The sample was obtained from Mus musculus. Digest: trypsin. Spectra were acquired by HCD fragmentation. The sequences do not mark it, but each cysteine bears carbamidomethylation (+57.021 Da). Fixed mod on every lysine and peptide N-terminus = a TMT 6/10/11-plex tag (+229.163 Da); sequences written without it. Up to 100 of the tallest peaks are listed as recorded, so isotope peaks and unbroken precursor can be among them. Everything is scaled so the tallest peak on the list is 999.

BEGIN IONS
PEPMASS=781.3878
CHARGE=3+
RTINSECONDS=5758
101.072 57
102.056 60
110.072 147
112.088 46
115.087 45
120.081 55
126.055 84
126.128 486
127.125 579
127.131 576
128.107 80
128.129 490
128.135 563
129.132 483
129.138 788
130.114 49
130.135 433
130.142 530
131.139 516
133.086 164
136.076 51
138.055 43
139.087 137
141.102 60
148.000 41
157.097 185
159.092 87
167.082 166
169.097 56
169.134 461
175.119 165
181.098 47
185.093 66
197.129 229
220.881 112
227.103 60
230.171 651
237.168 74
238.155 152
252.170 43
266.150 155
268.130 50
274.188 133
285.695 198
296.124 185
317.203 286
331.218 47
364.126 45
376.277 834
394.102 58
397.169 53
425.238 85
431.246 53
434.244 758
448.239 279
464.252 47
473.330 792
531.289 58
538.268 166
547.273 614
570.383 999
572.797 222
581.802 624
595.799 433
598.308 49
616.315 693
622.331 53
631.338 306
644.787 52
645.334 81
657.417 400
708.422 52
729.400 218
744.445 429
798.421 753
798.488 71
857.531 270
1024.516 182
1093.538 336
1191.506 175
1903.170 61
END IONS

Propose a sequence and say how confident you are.
SPSDLS[Phospho]PES[Phospho]PVLSSPPK [99%]

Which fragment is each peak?
y1 +K	376.277
y2 +P	473.330
y2 2+	237.168
y3 +P	570.383
y3 2+	285.695
y4 +S	657.417
y5 +S	744.445
y6 +L	857.531
b1 +S	317.203
b4 +PSD	616.315
b5 +L	729.400
b4-H2O	598.308
b6-H3PO4	798.421
b8-H3PO4	1024.516
int(PS-CO)	157.097
int(PS-H2O)	167.082
int(PV-CO)	169.134
int(PS)	185.093
int(PV)	197.129
int(PE)	227.103
int(S[Phospho]PV)	364.126
int(S[Phospho]PE)	394.102
imm(E)	102.056
whole tag	230.171
reporter ion	126.128
reporter ion	127.125
reporter ion	127.131
reporter ion	128.129
reporter ion	128.135
reporter ion	129.132
reporter ion	129.138
reporter ion	130.135
reporter ion	130.142
reporter ion	131.139

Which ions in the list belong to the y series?
y1, y2, y3, y4, y5 and y6.

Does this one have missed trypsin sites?
No missed cleavages.

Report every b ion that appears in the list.
b1, b4 and b5.

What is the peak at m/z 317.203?
m/z 317.203 is b1: the first residue (S), charge 1+.